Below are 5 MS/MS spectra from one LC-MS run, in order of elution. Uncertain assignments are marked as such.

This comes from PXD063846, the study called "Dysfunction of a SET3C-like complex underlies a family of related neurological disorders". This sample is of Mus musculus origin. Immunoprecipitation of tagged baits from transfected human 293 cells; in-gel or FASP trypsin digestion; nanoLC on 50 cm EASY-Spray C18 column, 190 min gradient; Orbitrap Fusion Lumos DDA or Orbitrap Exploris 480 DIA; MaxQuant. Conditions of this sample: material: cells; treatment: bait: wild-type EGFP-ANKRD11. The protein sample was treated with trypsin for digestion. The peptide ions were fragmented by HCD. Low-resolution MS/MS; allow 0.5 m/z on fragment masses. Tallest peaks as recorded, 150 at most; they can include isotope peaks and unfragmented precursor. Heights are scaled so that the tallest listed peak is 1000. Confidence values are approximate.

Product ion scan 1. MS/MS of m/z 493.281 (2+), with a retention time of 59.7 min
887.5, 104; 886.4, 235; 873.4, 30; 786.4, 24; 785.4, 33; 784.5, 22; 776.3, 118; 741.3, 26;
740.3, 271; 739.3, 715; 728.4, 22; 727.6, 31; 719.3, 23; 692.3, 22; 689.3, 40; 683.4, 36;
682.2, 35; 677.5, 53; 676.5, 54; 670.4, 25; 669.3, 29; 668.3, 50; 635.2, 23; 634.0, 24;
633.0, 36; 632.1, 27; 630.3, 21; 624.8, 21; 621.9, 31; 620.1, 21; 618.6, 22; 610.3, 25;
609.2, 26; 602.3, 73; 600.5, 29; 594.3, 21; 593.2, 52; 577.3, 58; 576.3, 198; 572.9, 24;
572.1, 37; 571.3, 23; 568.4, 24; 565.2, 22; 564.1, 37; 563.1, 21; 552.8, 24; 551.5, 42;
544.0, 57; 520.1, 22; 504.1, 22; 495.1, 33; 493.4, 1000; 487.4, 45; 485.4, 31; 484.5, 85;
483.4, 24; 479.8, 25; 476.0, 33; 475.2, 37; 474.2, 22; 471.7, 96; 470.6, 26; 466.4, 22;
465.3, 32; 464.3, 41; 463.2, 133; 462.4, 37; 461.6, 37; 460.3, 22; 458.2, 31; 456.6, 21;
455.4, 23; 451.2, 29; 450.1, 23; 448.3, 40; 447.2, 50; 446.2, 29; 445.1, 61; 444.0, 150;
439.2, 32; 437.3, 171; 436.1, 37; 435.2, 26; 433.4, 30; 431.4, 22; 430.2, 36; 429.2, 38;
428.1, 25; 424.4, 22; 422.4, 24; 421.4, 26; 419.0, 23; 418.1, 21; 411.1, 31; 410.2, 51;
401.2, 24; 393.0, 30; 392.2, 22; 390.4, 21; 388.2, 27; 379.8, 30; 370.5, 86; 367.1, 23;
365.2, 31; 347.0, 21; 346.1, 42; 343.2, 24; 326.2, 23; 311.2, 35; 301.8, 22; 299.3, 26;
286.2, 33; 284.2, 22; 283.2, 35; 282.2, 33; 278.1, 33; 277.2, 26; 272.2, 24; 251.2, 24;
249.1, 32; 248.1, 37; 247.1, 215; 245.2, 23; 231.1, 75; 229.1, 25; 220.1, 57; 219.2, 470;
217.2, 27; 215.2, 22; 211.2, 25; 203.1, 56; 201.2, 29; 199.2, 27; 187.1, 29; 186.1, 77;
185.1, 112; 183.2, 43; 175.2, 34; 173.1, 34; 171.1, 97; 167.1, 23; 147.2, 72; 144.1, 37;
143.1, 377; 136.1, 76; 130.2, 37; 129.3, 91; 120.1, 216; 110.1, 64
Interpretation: VFYLK[+57.0215]MK, 75%
Ions assigned: 120.1: imm F; 136.1: imm Y; 147.2: y1; 219.2: a2; 229.1: b2-H2O; 247.1: b2; 278.1: y2; 370.5: y5²⁺; 392.2: b3-H2O; 410.2: b3; 444.0: y6²⁺; 463.2: y3; 464.3: y3 M+1; 484.5: parent-H2O²⁺; 576.3: y4; 577.3: y4 M+1; 739.3: y5; 740.3: y5 M+1; 886.4: y6; 887.5: y6 M+1

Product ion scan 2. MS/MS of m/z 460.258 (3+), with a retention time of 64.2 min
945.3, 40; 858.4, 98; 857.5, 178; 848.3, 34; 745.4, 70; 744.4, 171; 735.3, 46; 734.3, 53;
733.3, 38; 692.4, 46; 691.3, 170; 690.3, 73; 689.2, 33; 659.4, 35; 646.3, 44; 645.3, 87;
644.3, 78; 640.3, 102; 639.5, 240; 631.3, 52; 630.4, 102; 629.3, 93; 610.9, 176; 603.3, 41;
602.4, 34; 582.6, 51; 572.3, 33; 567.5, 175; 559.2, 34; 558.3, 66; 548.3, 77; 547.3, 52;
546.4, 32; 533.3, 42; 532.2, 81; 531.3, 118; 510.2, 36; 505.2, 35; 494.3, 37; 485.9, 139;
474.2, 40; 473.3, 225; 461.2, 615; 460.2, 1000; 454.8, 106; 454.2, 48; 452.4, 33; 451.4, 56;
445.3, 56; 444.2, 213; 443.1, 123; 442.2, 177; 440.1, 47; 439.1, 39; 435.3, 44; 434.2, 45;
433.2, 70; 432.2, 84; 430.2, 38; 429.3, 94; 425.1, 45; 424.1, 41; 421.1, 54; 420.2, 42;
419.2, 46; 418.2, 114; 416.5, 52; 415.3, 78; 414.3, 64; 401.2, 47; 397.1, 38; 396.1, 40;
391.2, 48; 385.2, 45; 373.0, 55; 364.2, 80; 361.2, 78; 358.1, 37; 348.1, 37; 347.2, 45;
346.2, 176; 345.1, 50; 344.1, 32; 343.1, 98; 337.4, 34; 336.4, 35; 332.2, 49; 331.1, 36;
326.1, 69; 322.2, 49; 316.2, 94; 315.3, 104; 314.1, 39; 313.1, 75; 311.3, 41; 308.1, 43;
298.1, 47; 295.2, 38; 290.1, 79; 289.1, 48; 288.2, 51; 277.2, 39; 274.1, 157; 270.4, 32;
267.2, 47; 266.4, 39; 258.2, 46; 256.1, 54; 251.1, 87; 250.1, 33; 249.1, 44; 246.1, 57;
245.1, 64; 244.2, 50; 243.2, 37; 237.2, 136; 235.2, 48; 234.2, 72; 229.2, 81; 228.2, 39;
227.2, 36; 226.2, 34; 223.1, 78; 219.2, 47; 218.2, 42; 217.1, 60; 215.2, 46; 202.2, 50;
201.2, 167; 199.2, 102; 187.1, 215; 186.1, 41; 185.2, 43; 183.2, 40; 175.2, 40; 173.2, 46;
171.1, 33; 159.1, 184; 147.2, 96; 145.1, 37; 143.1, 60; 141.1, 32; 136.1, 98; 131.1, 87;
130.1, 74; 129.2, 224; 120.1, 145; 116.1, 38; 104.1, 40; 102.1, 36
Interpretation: TGSYLLDGKPLSK, 99%
Ions assigned: 131.1: a2; 136.1: imm Y; 147.2: y1; 159.1: b2; 234.2: y2; 315.3: y6²⁺; 429.3: y8²⁺; 444.2: y4; 445.3: y4 M+1; 485.9: y9²⁺; 567.5: y10²⁺; 572.3: y5; 610.9: y11²⁺; 629.3: y6; 639.5: y12²⁺; 744.4: y7; 745.4: y7 M+1; 857.5: y8; 858.4: y8 M+1

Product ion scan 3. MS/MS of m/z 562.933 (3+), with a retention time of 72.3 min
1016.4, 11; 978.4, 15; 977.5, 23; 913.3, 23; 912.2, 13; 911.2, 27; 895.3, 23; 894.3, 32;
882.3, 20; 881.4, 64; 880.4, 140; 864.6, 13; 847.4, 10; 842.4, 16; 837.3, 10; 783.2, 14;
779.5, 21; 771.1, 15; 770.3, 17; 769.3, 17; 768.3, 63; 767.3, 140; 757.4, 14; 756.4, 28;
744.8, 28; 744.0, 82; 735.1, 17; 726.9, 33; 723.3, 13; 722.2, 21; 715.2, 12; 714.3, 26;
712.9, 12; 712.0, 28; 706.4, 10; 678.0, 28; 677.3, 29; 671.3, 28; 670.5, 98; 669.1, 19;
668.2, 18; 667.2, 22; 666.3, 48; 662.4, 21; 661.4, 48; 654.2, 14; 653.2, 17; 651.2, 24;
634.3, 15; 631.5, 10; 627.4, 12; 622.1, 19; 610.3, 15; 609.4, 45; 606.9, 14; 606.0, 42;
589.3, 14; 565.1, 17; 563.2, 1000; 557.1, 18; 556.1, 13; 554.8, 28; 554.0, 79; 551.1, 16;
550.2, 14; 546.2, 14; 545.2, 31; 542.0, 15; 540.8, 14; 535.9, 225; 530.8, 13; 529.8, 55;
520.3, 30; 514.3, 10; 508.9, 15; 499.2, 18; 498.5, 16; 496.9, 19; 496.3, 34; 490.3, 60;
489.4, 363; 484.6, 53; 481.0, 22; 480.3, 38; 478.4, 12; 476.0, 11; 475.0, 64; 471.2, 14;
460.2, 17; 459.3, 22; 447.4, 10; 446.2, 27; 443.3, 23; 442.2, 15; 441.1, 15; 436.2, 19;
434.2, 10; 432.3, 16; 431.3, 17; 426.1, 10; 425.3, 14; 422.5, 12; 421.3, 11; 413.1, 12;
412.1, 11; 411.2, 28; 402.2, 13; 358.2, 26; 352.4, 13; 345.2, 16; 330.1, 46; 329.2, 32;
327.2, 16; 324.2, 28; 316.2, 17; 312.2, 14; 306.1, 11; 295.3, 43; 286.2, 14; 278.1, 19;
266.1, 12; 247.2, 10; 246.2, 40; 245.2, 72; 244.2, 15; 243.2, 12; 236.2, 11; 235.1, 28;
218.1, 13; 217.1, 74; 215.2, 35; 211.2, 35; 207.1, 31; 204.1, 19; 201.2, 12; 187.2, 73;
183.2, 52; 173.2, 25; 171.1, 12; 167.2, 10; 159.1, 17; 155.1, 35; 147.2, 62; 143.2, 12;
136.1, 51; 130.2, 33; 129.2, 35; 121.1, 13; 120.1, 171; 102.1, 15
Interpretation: EAM[+15.9949]EH[+57.0215]PYFYTVVK, 85%
Ions assigned: 120.1: imm F; 129.2: y1-H2O; 136.1: imm Y; 147.2: y1; 201.2: b2; 330.1: b3-H2O; 345.2: y3; 446.2: y4; 447.4: y4 M+1; 496.3: y11³⁺; 520.3: y12³⁺; 606.0: y9²⁺; 609.4: y5; 610.3: y5 M+1; 670.5: y10²⁺; 744.0: y11²⁺; 756.4: y6; 757.4: y6 M+1; 1016.4: y8

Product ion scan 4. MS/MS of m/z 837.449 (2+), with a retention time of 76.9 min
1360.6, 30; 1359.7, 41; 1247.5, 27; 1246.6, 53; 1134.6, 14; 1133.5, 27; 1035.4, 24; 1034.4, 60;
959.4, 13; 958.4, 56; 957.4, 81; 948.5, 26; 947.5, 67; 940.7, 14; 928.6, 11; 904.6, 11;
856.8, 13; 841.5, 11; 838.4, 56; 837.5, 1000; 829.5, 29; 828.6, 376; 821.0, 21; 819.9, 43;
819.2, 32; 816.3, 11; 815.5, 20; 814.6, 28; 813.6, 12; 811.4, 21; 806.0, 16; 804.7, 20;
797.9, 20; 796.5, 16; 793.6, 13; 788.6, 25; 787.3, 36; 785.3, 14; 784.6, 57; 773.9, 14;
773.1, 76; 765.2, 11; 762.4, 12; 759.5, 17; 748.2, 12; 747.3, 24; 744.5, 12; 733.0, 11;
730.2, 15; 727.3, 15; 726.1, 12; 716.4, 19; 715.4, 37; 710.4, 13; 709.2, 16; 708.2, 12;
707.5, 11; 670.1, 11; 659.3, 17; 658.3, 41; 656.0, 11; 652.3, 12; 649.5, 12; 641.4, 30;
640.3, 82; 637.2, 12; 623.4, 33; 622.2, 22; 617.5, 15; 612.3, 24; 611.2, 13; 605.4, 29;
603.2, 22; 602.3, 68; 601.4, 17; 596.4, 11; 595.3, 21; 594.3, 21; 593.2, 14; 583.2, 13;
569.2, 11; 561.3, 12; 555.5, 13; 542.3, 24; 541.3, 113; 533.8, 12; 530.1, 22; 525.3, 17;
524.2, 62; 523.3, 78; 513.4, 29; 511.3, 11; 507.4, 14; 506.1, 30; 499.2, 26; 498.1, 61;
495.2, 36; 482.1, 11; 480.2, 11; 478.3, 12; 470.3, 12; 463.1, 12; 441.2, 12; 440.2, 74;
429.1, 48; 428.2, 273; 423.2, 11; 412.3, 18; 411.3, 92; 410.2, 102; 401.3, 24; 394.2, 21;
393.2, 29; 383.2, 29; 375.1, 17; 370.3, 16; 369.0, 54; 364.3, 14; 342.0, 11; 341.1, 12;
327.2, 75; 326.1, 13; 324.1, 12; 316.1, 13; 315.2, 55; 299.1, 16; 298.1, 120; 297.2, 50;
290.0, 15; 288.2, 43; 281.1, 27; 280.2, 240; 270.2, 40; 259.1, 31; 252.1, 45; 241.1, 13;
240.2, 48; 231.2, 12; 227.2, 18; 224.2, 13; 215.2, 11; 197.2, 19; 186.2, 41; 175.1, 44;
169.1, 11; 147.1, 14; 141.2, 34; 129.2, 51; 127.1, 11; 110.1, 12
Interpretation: EK[+57.0215]LIVSC[+57.0215]EQEILR, 70% / [+57.0215]-EKLIVSC[+57.0215]EQEILR, 5%
Ions assigned for the leading candidate: 175.1: y1; 270.2: y2-H2O; 288.2: y2; 297.2: b2-H2O; 298.1: b2-NH3; 315.2: b2; 401.3: y3; 410.2: b3-H2O; 428.2: b3; 429.1: b3 M+1; 523.3: b4-H2O; 541.3: b4; 542.3: b4 M+1; 622.2: b5-H2O; 640.3: b5; 658.3: y5; 659.3: y5 M+1; 773.1: y12²⁺; 787.3: y6; 828.6: parent-H2O²⁺; 947.5: y7; 948.5: y7 M+1; 1034.4: y8; 1035.4: y8 M+1; 1133.5: y9; 1134.6: y9 M+1; 1246.6: y10; 1247.5: y10 M+1; 1359.7: y11; 1360.6: y11 M+1

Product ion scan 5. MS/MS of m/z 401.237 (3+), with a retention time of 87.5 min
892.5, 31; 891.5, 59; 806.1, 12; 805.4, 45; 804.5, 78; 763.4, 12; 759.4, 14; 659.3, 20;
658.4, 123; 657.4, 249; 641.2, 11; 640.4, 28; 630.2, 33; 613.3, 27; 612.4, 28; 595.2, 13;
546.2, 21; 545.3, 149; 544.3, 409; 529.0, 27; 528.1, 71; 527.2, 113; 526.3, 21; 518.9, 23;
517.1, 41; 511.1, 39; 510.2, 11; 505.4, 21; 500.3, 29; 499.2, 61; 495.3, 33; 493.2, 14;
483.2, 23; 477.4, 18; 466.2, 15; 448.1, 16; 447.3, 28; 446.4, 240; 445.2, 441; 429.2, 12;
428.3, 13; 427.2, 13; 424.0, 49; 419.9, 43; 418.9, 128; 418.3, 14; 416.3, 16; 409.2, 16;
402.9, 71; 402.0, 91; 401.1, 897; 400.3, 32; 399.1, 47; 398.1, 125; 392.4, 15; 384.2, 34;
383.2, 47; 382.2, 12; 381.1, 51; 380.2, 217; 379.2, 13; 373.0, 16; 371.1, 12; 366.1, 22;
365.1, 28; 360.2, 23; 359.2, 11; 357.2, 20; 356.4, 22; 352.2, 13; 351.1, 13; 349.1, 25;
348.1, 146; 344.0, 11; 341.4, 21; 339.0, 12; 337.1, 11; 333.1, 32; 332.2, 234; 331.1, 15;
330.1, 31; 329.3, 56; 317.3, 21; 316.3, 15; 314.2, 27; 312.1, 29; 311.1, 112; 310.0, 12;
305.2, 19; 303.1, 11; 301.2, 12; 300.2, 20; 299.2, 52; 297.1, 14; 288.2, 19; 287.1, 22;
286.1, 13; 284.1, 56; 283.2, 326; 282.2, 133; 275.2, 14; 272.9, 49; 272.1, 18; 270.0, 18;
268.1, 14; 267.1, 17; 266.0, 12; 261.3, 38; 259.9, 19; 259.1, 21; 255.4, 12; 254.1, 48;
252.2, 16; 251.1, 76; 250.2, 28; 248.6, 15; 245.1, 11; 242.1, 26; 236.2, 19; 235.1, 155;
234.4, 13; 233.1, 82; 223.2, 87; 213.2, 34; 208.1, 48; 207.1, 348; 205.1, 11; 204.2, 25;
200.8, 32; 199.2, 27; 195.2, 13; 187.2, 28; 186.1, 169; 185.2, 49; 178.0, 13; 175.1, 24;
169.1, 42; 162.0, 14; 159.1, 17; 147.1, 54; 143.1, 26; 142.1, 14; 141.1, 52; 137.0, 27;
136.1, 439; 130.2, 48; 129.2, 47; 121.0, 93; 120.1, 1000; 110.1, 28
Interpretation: FYSFLVLK[+57.0215]K, 60% / FYSFLVLKK[+57.0215], 15%
Ions assigned for the leading candidate: 120.1: imm F; 136.1: imm Y; 147.1: y1; 223.2: y3²⁺; 283.2: a2; 311.1: b2; 314.2: y2-H2O; 332.2: y2; 380.2: b3-H2O; 381.1: b3-H2O M+1; 398.1: b3; 399.1: b3 M+1; 445.2: y3; 544.3: y4; 657.4: y5; 658.4: y5 M+1; 804.5: y6; 805.4: y6 M+1; 891.5: y7; 892.5: y7 M+1